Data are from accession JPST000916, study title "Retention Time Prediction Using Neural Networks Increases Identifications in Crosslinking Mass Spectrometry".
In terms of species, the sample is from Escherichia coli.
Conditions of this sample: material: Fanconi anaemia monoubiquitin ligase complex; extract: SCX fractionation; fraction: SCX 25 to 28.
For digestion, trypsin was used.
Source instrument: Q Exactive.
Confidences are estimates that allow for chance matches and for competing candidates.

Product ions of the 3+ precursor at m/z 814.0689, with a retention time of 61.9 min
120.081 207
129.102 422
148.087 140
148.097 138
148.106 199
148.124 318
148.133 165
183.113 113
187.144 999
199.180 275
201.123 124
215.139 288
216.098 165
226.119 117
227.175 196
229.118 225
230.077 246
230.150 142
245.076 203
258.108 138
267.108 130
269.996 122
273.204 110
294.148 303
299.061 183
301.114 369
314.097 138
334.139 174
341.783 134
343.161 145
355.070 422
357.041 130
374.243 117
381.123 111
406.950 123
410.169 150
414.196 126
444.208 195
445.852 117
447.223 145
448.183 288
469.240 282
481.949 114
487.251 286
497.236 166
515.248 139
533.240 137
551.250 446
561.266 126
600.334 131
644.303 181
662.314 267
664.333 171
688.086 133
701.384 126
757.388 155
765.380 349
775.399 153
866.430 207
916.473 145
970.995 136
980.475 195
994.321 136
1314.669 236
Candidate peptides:
  TLNDAFIILDESQNTTIEQM[Oxidation]K [0.99]
Modifications: oxidation on M20
Molecular formula: C104H170N26O39S
Calculated mass: 2439.1839 Da
Error: +0.4 ppm
Intensity explained: 57%
Cleavages seen: 11 of 20
From protein: PhoH-like protein (ybeZ, P0A9K5)
Species: Escherichia coli
Order not shown by the fragments: T1-L2, N3-D4, I8-Q13, E18-Q19, M20-K21
Peaks accounted for:
ion	m/z
immonium F	120.081
y1-H2O	129.102
a2	187.144
b2	215.139
y2-CH4SO	230.150
y2	294.148
internal-NDA	301.114
internal-DAF	334.139
internal-LND	343.161
internal-FII	374.243
internal-LNDA	414.196
b4	444.208
internal-DAFI	447.223
internal-NDAF	448.183
a5	487.251
b5-H2O	497.236
b5	515.248
y4-H2O	533.240
y4	551.250
y5-CH4SO	600.334
b6-H2O	644.303
b6	662.314
y5	664.333
y6-CH4SO	701.384
b7-H2O	757.388
y6	765.380
b7	775.399
y7	866.430
y8-CH4SO	916.473
y8	980.475
b12-H2O	1314.669